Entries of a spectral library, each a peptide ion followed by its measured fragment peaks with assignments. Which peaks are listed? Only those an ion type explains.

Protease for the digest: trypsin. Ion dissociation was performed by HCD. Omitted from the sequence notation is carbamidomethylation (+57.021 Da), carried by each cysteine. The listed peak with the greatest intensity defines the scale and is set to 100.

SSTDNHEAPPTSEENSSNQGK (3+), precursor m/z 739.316
175.071	6	b2
189.086	6	internal-ST
199.071	6	internal-TD-H2O
202.081	6	internal-NS
204.133	17	y2
217.081	10	internal-TD
296.160	6	internal-PPT
314.181	7	y3-H2O
315.164	11	y3-NH3
332.192	8	y3
435.199	6	internal-HEAP
446.234	9	y4
470.193	20	b9 2+
518.720	7	b10 2+
533.265	16	y5
540.233	7	y10 2+
560.238	6	b11-H2O 2+
569.242	13	b11 2+
603.751	8	b12-H2O 2+
612.758	8	b12 2+
614.248	7	a6
620.297	26	y6
639.282	8	y12 2+
642.247	10	b6
668.270	16	b13-H2O 2+
677.281	10	b13 2+
678.805	14	y13-H2O 2+
679.300	19	y13-NH3 2+
687.808	52	y13 2+
717.315	9	y7-NH3
733.310	70	prec-H2O 3+
734.342	33	y7
741.800	18	b14 2+
743.295	6	a7
771.288	21	b7
824.319	10	b8-H2O
825.302	9	b8-NH3
842.325	100	b8
846.362	7	y8-NH3
863.383	20	y8
939.381	10	b9
992.427	13	y9
1006.910	8	b19 2+
1079.454	20	y10
1137.478	10	b11
1277.557	7	y12
P(correct): 99%

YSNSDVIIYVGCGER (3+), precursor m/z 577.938
158.092	9	y1-NH3
175.119	26	y1
202.082	12	internal-SN
213.160	6	internal-VI
218.059	7	internal-GC
223.107	6	a2
235.143	19	internal-YV-CO
249.159	12	internal-IY-CO
251.102	7	b2
263.139	10	internal-YV
277.154	13	internal-IY
302.134	7	internal-SDV
317.109	8	internal-NSD
339.155	15	y6 2+
344.156	9	y3-NH3
361.183	13	y3
404.143	9	internal-SNSD
416.177	6	internal-NSDV
420.687	14	y7 2+
477.227	8	y8 2+
503.205	6	y4-H2O
504.181	6	y4-NH3
521.213	22	y4
549.192	6	b5-H2O
561.206	8	y5-NH3
567.204	16	b5
648.260	9	b6-H2O
649.249	8	b6-NH3
666.271	29	b6
677.302	95	y6
761.345	9	b7-H2O
762.329	16	b7-NH3
779.354	31	b7
840.365	100	y7
875.416	11	b8-NH3
892.439	33	b8
953.450	29	y8
1055.500	15	b9
P(correct): 99%

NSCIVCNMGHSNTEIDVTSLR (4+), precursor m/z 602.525
158.093	5	y1-NH3
173.128	7	internal-VT-CO
174.087	8	a2
175.119	19	y1
187.107	17	internal-DV-CO
195.087	5	internal-GH
201.123	7	internal-VT
202.082	14	b2
215.102	6	internal-DV
229.118	11	internal-ID
238.645	5	y4 2+
246.127	11	internal-CI-CO
248.069	5	internal-SC
271.176	7	y2-NH3
274.121	5	internal-CI
275.080	3	internal-CN
288.179	4	y5 2+
288.202	6	y2
344.102	6	b3-H2O
345.085	4	b3-NH3
345.693	4	y6 2+
358.209	3	y3-NH3
361.154	4	internal-SCI
362.112	25	b3
375.234	28	y3
402.235	6	y7 2+
475.194	10	b4
476.282	100	y4
557.342	3	y5-H2O
574.267	6	b5
575.350	46	y5
672.366	3	y6-H2O
687.771	4	b12 2+
690.377	94	y6
729.291	8	b13-H2O 2+
738.294	10	b13 2+
793.810	10	b14-H2O 2+
794.308	15	b14-NH3 2+
802.814	28	b14 2+
803.459	27	y7
859.357	4	b15 2+
908.360	5	b16-NH3 2+
916.870	16	b16 2+
1260.480	4	b11
P(correct): 99%